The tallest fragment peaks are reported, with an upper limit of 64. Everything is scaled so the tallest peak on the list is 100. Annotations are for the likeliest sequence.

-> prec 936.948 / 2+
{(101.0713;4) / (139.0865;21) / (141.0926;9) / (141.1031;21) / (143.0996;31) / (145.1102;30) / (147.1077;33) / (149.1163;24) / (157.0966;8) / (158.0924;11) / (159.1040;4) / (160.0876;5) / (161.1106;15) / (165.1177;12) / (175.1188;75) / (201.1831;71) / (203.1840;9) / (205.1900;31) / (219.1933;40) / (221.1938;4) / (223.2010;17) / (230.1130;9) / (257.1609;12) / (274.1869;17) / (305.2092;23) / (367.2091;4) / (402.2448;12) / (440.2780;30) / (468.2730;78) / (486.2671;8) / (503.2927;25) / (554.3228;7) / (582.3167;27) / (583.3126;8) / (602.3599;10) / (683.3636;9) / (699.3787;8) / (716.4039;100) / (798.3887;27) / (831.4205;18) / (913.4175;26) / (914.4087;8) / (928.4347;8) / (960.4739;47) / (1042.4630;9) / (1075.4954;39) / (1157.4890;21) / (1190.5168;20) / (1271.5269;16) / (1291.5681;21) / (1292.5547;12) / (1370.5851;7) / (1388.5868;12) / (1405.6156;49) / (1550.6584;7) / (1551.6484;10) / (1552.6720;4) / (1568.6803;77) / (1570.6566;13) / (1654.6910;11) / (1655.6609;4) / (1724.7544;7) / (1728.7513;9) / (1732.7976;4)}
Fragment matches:
101.0713,imm. Q
158.0924,y1-NH3
175.1188,y1
230.1130,internal-TQ
257.1609,y2-NH3
274.1869,y2
305.2092,whole tag
402.2448,y3
440.2780,a1
468.2730,b1
486.2671,y4-NH3
503.2927,y4
554.3228,a2
582.3167,b2
602.3599,y5
683.3636,b3
699.3787,y6-NH3
716.4039,y6
798.3887,b4
831.4205,y7
913.4175,b5
928.4347,p-NH3²⁺
960.4739,y8
1042.4630,b6
1075.4954,y9
1157.4890,b7
1190.5168,y10
1271.5269,b8
1291.5681,y11
1370.5851,b9
1388.5868,y12-NH3
1405.6156,y12
Plausible peptides:
- [+304.2054]-YNTDDEDNVTQVR [firm]
Modifications: an iTRAQ 8-plex tag on the N-terminus
Calculated mass: 1871.8804 Da
Bonds covered: 12 of 12
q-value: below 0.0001
Observed mass: 1871.881 Da
Order not shown by the fragments: none

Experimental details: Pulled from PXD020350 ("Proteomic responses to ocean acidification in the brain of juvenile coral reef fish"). The specimen is from Acanthochromis polyacanthus. The sample: material: whole brain; time: juvenile, 5 weeks old; extract: protein, tryptic peptides, SCX fractionated; mixed channels: control and elevated CO2 (short-term, long-term, inter-generational) for sensitive and tolerant parental phenotypes. Proteolytic enzyme: trypsin. Acquisition was done on Q Exactive HF.